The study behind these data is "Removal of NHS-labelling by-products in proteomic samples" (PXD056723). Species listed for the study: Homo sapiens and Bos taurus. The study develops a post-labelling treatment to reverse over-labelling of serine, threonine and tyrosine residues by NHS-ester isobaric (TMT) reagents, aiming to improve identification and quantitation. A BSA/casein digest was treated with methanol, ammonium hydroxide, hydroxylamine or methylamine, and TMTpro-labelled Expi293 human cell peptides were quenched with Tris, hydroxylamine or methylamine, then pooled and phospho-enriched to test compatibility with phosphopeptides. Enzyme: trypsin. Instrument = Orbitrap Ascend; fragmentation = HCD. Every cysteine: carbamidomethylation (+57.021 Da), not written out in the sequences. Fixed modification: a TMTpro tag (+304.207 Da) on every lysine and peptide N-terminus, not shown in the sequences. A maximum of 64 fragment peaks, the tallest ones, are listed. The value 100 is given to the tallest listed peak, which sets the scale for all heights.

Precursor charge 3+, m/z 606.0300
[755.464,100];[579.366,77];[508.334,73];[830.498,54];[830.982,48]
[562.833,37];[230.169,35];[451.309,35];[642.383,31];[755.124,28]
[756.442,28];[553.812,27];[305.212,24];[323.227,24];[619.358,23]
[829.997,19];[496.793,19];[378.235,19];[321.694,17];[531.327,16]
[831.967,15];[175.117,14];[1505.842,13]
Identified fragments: 451.309 = y(1) | 508.334 = y(2) | 579.366 = y(3) | 642.383 = b(3) | 321.694 = b(3)^2 | 755.464 = b(4) | 378.235 = b(4)^2 | 619.358 = b(9)^2 | 496.793 = b(7)-H2O^2 | 553.812 = b(8)-H2O^2 | 305.212 = whole tag
Sequence: HSLLPASNLAGK (very likely, 90%)
Modifications: only the fixed ones; Elemental formula: C69[13C]14H140N18[15N]4O22; Calculated mass: 1815.0864 Da; Error: -10.0 ppm; Explained intensity: 57%; Cleavages seen: 5 of 11